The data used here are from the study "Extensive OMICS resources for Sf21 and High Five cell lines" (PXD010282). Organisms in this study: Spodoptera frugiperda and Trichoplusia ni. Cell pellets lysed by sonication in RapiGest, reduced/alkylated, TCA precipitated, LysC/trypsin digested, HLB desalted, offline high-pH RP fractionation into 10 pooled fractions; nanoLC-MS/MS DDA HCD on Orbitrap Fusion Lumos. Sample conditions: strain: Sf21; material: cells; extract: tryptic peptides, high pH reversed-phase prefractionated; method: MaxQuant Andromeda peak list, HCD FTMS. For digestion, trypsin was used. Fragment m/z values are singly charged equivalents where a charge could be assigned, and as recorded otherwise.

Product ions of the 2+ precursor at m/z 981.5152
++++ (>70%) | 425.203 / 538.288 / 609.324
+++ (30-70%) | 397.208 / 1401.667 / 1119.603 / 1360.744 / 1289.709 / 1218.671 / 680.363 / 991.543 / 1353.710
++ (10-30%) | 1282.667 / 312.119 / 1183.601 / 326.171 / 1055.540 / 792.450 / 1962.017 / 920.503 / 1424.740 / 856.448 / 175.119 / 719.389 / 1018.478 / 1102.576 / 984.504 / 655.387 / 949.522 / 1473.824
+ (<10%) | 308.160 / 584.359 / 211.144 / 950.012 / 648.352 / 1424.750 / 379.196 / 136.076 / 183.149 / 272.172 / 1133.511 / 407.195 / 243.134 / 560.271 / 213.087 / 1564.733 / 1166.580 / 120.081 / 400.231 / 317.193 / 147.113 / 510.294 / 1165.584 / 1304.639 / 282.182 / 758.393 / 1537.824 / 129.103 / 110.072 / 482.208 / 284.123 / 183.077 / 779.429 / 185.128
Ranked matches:
1. [-17.0265]-QAELLAAVQAQHAALM[+15.9949]AAR, probability 0.99
Modified residues: cyclisation to pyroglutamate on the N-terminus and oxidation on M16; Formula: C84H140N26O26S; Calculated monoisotopic mass: 1961.0153 Da; Mass error: +0.3 ppm; Cleavages seen: 14 of 18; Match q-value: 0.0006; Observed mass: 1961.016 Da; Residues the ladder does not order: Q1-A2, A14-M16
Peak labels:
425.203: b4
538.288: b5
609.324: b6
397.208: a4
1119.603: y11-CH4SO
1360.744: y14-CH4SO
1289.709: y13-CH4SO
1218.671: y12-CH4SO
680.363: b7
991.543: y10-CH4SO
1353.710: y13
1282.667: y12
312.119: b3
1183.601: y11
1055.540: y10
792.450: y8-CH4SO
1962.017: precursor
920.503: y9-CH4SO
1424.740: y14
856.448: y8
175.119: y1
719.389: y7
984.504: y9
655.387: y7-CH4SO
949.522: precursor-CH4SO(2+)
1473.824: y15-CH4SO
648.352: y6
407.195: b4-H2O
243.134: int(EL)
1166.580: y11-NH3
400.231: y4-CH4SO
317.193: y3
510.294: a5
1537.824: y15
110.072: imm. H
284.123: a3
183.077: b2
779.429: b8
185.128: int(LA)